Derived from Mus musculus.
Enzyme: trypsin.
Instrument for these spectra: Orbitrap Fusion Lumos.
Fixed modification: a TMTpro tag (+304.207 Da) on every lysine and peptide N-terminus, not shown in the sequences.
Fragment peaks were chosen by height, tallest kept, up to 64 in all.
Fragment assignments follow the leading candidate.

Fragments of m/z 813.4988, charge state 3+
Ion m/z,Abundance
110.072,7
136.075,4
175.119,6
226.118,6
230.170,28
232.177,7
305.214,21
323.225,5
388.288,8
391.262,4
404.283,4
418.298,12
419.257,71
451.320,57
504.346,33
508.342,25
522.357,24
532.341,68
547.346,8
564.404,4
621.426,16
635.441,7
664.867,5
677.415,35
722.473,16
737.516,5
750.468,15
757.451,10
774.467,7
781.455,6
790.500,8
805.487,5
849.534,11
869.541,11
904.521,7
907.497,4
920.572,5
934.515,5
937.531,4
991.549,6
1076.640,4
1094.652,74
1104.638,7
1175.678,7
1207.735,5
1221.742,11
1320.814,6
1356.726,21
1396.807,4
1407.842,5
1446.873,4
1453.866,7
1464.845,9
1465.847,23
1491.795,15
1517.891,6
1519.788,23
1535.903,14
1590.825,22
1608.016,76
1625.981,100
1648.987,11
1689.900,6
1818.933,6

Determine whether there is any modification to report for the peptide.
No.

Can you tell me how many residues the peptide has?
13 residues long.

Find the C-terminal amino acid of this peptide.
The residue is lysine (K).

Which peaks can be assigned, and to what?
451.320 -> y1 +K, 677.415 -> y3 +PE, 790.500 -> y4 +L, 418.298 -> b1 +I, 532.341 -> b2 +N, 547.346 -> b4++ +KE, 1221.742 -> b5 +Q, 1320.814 -> b6 +V, 1407.842 -> b7 +S, 1535.903 -> b8 +Q, 1648.987 -> b9 +L, 1517.891 -> b8-H2O, 504.346 -> a2, 305.214 -> intact tag

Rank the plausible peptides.
* INKEQVSQLLPEK | 99%

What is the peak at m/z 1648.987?
m/z 1648.987 represents b9, namely the first 9 residues (INKEQVSQL), charge 1+.

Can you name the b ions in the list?
b1, b2, b4, b5, b6, b7, b8 and b9.

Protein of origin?
Deoxynucleoside triphosphate triphosphohydrolase SAMHD1 (Samhd1, Q60710), residues 574 to 586.